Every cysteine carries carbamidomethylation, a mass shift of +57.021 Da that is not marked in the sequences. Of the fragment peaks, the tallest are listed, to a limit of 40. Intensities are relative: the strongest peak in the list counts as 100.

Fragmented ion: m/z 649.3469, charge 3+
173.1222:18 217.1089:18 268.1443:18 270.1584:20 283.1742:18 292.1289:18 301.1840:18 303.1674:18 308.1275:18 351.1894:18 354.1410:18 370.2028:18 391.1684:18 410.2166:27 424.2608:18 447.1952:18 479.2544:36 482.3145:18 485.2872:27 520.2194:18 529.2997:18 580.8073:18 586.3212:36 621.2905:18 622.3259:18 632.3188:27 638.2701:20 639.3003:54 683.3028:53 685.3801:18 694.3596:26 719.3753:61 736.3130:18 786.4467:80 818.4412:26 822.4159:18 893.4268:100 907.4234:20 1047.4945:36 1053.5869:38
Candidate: SLEDHTPLPGITVGDIGPK (prob. 90%)
PTMs: none
Calculated monoisotopic mass: 1945.0157 Da
Precursor error: +1.6 ppm
Share of listed intensity explained: 43%
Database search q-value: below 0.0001
Protein's organism: Mus musculus
Residues whose order the peaks leave open: S1-T6, P7-L8, P9-G10, D15-I16, G17-K19
Assigned peaks: y3-H2O+ = 283.1742 | y3+ = 301.1840 | internal-DHT = 354.1410 | y5+ = 529.2997 | b11++ = 580.8073 | y6+ = 586.3212 | b12-H2O++ = 622.3259 | b6+ = 683.3028 | y7+ = 685.3801 | y8+ = 786.4467 | b8+ = 893.4268 | b10+ = 1047.4945 | y11+ = 1053.5869

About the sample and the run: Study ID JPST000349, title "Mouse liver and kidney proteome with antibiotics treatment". The specimen is from Mus musculus. Conditions of this sample: material: liver. Digestion protease: trypsin. Spectra were acquired on TripleTOF 5600.